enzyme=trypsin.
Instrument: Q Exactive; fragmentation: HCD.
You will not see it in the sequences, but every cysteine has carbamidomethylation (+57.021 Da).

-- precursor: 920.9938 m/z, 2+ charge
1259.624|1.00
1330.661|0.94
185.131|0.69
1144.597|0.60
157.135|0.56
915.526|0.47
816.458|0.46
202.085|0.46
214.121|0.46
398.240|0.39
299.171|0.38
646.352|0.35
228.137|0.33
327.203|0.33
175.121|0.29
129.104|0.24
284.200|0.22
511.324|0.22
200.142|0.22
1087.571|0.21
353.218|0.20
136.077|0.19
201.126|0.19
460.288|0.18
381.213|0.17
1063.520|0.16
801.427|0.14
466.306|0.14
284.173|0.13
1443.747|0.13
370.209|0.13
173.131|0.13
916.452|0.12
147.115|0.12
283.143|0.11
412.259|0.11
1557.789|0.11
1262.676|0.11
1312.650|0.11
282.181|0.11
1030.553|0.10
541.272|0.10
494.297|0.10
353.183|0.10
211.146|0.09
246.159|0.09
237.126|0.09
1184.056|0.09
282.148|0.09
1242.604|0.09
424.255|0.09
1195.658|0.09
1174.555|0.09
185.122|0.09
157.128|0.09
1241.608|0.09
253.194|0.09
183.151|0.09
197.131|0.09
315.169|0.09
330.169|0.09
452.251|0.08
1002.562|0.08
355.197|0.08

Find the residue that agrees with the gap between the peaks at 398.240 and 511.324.
The gap amounts to 113.084; the matching residue is leucine or isoleucine (L/I) at residue mass 113.084.

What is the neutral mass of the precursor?
By the relation M = (m/z − 1.00728) × 2, M is 1839.973 Da.

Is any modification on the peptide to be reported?
No reportable modification.

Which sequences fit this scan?
AIVNLADGGDVGIGETLAR
ID confidence: 0.99

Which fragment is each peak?
157.135,a2
175.121,y1
185.131,b2
200.142,internal-NL-CO
214.121,internal-VN
228.137,internal-NL
246.159,y2
284.200,b3
299.171,internal-NLA
327.203,internal-IVN
381.213,b4-NH3
398.240,b4
460.288,y4
494.297,b5-NH3
511.324,b5
646.352,y6
816.458,y8
915.526,y9
1030.553,y10
1087.571,y11
1144.597,y12
1241.608,y13-H2O
1242.604,y13-NH3
1259.624,y13
1312.650,y14-H2O
1330.661,y14
1443.747,y15
1557.789,y16

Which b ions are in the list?
b2, b3, b4 and b5.

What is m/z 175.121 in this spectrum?
The ion y1 accounts for m/z 175.121: the last residue (R), charge 1+.